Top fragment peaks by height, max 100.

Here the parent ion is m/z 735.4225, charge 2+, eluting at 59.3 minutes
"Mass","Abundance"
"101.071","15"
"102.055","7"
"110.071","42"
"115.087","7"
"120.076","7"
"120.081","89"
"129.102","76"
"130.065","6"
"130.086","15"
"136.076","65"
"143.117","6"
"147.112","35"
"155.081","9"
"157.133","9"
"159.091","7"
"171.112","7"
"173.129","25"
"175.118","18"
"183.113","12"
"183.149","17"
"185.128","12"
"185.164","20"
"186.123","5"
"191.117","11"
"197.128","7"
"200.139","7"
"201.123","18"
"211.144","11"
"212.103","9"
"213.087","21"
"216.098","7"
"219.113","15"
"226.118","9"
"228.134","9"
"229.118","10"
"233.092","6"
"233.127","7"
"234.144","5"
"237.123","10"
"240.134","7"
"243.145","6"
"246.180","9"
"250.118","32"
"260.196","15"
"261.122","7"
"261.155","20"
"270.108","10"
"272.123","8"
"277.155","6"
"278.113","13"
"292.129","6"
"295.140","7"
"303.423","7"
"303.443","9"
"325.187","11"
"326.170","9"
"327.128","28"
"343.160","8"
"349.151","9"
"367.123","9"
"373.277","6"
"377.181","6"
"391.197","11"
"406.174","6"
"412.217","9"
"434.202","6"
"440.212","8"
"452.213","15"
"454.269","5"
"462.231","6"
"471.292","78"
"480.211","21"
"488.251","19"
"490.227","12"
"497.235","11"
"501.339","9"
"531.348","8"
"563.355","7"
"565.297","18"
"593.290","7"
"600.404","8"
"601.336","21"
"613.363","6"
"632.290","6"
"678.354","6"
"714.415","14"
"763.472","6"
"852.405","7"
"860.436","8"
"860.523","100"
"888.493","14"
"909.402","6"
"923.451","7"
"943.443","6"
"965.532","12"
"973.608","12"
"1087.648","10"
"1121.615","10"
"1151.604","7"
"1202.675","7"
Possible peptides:
#1 IGPDNLPYVQILK (almost certain, 99%)
PTMs: none | Calculated mass: 1468.8290 Da | Matched intensity: 39% | Bonds covered: 11 of 12 | Observed mass: 1468.830 Da
What each peak is:
Imm-Q 101.071
y1-18 129.102
y1-17 130.086
Imm-Y 136.076
a2 143.117
y1 147.112
b2 171.112
y2 260.196
int(GPD) 270.108
int(NLP) 325.187
int(PDN) 327.128
int(DNL) 343.160
y3 373.277
int(YVQ) 391.197
int(PDNL) 440.212
b5-17 480.211
int(NLPY) 488.251
b5 497.235
y4 501.339
b6-17 593.290
y5 600.404
int(PYVQI) 601.336
int(PYVQIL) 714.415
y6 763.472
y7 860.523
y8 973.608
y9 1087.648
y10 1202.675

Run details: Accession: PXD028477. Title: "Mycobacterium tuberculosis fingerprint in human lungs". Organisms in this study: Homo sapiens and Mycobacterium tuberculosis H37Rv. Conditions of this sample: material: exhaled breath condensate; extract: total protein, trypsin digest. Proteolysis: trypsin. The experiment used Q Exactive HF-X as its mass spectrometer.